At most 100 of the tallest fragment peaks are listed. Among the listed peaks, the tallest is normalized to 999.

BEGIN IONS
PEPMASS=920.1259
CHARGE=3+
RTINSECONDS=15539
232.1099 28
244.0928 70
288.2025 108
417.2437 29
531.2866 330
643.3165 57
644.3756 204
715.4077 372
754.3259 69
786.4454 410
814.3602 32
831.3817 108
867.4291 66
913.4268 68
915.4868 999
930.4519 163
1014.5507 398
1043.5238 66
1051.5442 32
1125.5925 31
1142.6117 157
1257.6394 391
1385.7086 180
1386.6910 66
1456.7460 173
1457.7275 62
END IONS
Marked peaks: y2 +LR 288.2025; y3 +E 417.2437; y4 +N 531.2866; y5 +L 644.3756; y6 +A 715.4077; y7 +A 786.4454; y8 +E 915.4868; y9 +V 1014.5507; y10 +Q 1142.6117; y11 +D 1257.6394; y12 +Q 1385.7086; y13 +A 1456.7460; b6 643.3165; b8 +GM 831.3817; b9 +V 930.4519; y10-NH3 1125.5925; b8-NH3 814.3602; b9-NH3 913.4268; int QD 244.0928
Best candidate: VLNC(+57.02)GVGMVIC(+57.02)VAQDQVEAALNELR
Confidence: 0.99
Mods: carbamidomethylation on C4 and carbamidomethylation on C11 | Precursor mass error: -1.9 ppm | Backbone bonds with an ion: 15 of 24 | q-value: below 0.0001 | Protein: Phosphoribosylformylglycinamidine cyclo-ligase (purM, Q88MA9) | Position in protein: 298-322 | Protein's organism: Pseudomonas putida | Neutral mass: 2757.356 Da | Stretches of unproven order: V1-V6, G7-M8, I10-V12, L24-R25

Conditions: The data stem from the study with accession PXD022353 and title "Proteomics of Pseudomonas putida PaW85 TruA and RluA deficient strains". Sampled organism(s): Pseudomonas putida KT2440. Experimental condition: strain: PaW85 (KT2440 isogenic); material: whole cells; genotype: wild type; medium: M9 glucose + casamino acids; time: mid-log phase. The peptides result from digestion with trypsin. Acquired on LTQ Orbitrap XL.